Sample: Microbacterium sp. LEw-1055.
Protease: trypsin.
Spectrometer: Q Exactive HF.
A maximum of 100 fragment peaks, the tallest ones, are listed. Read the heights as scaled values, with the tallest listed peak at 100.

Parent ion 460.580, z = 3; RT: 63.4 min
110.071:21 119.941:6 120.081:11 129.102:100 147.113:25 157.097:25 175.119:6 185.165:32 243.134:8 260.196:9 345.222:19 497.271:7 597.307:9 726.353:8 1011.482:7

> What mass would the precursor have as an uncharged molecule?
The m/z less the proton mass (1.00728), all multiplied by 3, is 1378.718 Da.

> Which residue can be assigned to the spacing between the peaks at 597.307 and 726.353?
Difference 129.046, in line with glutamate (E) (residue mass 129.043).

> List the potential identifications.
GVVIEGVEHDLGR
P(correct): 99%

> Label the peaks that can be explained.
a2 at 129.102 | b2 at 157.097 | H immonium at 110.071 | y3 at 345.222 | y5 at 597.307 | y6 at 726.353 | internal-IE at 243.134 | y9 at 1011.482 | y1 at 175.119

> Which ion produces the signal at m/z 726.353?
Ion: y6. m/z: 726.353. Corresponds to the last 6 residues (EHDLGR), charge 1+.

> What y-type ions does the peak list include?
y1, y3, y5, y6 and y9.